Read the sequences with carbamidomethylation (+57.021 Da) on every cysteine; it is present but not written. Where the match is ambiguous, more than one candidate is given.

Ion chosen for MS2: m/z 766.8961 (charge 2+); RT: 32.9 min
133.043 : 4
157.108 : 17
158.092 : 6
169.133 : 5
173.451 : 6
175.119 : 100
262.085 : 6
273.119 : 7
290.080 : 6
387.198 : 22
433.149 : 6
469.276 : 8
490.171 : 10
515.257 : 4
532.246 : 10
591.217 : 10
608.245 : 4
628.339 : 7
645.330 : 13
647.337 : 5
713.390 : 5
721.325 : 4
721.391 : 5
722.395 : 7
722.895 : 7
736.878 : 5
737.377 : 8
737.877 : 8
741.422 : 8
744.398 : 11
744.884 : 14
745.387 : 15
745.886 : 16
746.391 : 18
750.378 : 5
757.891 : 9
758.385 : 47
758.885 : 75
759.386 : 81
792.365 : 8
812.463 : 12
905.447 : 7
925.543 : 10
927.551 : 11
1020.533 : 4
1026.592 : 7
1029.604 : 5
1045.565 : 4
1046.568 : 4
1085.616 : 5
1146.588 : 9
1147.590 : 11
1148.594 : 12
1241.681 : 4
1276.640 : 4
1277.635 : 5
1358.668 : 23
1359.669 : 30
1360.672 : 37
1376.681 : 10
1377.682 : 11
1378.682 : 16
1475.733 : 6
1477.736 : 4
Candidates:
1) RTEQILALTGCDR - 0.99
Precursor mass error: -0.0 ppm | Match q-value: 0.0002 | Protein match: Transaldolase A (talA, P0A869) | Residues: 228-240 | Order not shown by the fragments: T2-E3, G10-D12
Labelled peaks:
133.043: immonium C(cam)
157.108: y1-H2O
158.092: y1-NH3
175.119: y1
273.119: y2-NH3
387.198: b3
433.149: y3-NH3
490.171: y4-NH3
515.257: b4
591.217: y5-NH3
608.245: y5
628.339: b5
721.325: y6
741.422: b6
757.891: prec-H2O^2
758.385: prec-NH3^2
758.885: prec-NH3^2+i
759.386: prec-NH3^2+2i
792.365: y7
812.463: b7
905.447: y8
925.543: b8
1026.592: b9
1146.588: y10
1147.590: y10+i
1148.594: y10+2i
1358.668: b12
1359.669: b12+i
1360.672: b12+2i
1376.681: y12
1377.682: y12+i
1378.682: y12+2i

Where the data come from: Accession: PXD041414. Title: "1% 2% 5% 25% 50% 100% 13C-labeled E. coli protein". The material is from Escherichia coli. Conditions of this sample: material: cells; medium: M9 minimal medium with glucose; extract: TCA-acetone protein extract, FASP tryptic digest; treatment: 13C-glucose labelling; dose: 5% 13C atom abundance. Proteins were cut into peptides with trypsin. Instrument: Orbitrap Fusion, HCD.